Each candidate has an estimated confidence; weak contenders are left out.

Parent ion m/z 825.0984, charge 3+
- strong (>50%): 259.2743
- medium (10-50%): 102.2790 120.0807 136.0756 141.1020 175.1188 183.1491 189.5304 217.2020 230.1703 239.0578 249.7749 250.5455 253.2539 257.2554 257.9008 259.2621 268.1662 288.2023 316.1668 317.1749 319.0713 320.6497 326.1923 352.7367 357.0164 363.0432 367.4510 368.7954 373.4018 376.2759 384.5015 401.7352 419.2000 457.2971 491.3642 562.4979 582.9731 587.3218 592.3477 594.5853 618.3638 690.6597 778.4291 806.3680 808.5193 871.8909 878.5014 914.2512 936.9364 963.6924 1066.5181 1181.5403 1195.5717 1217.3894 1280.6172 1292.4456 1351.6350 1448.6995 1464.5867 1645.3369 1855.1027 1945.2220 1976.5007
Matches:
- [+229.1629]-INHGLNFPAVDFILEEMER (confidence 99%)
Chemical formula: C109[13C]4H174N27[15N]O32S | Monoisotopic mass: 2472.2674 Da | Matched intensity: 28% | Protein's organism: Mytilus galloprovincialis | Precursor neutral mass: 2472.273 Da | Stretches of unproven order: I1-N2, H3-G4, L5-N6, F12-I13, L14-E18
Identified fragments: [(457.30, "b2"), (1181.54, "y9"), (878.50, "b6"), (120.08, "imm. F"), (230.17, "intact tag"), (326.19, "b4++"), (1448.70, "y12"), (1066.52, "y8"), (1351.64, "y11"), (175.12, "y1"), (1280.62, "y10"), (806.37, "y6"), (316.17, "int. FPA"), (268.17, "int. PAV")]

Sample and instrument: The sample originates from Mytilus galloprovincialis. Experimental condition: material: oocytes; multiplexed conditions: seawater control, DMSO 1.5 M, ethylene glycol 1.5 M, each cryoprotectant with flash freezing or monitored slow freezing; fraction: 5. Proteolysis was carried out with trypsin. The measurements were made on LTQ Orbitrap Elite.